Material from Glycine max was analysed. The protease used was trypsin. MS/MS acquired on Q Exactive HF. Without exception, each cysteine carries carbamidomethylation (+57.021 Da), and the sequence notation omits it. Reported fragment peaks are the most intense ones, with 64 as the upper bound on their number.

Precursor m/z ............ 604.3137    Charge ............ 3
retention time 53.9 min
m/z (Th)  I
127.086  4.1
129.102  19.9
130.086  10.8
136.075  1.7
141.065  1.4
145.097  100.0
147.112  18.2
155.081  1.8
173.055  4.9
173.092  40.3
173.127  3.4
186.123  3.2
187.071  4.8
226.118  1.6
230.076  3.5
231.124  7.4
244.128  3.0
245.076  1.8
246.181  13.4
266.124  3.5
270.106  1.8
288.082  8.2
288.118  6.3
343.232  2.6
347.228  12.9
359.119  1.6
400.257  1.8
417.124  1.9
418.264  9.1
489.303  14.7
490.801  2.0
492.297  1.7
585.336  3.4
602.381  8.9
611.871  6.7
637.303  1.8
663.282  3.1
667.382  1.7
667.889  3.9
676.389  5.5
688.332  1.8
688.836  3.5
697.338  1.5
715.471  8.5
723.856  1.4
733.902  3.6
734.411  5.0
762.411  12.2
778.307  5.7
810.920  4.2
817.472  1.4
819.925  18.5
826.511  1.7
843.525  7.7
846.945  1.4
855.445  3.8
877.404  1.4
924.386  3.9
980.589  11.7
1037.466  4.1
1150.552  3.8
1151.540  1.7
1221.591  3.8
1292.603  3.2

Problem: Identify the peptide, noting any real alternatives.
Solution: TADGDEGGKHQLIAATVK, 99%

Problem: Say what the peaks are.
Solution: 129.102 y1-H2O; 130.086 y1-NH3; 145.097 a2; 147.112 y1; 155.081 b2-H2O; 173.055 internal DG; 173.092 b2; 186.123 internal GK; 187.071 internal AD; 226.118 internal AAT-H2O; 244.128 internal AAT; 245.076 internal DE; 246.181 y2; 266.124 internal HQ; 270.106 b3-H2O; 288.082 internal DGD; 288.118 b3; 347.228 y3; 359.119 internal ADGD; 400.257 y4-H2O; 417.124 internal DGDE; 418.264 y4; 489.303 y5; 490.801 y9++; 602.381 y6; 611.871 y12++; 667.382 y13-H2O++; 676.389 y13++; 688.332 b14-H2O++; 697.338 b14++; 715.471 y7; 723.856 b15-H2O++; 733.902 y14++; 762.411 y15++; 810.920 y16-H2O++; 819.925 y16++; 843.525 y8; 855.445 y17++; 980.589 y9

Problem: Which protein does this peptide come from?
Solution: 23 kDa subunit of oxygen evolving system of photosystem II (LOC100802315, I1KXW9), residues 211 to 228.

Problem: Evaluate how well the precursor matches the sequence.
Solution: With a calculated m/z of 604.3146, the error comes to -1.6 ppm.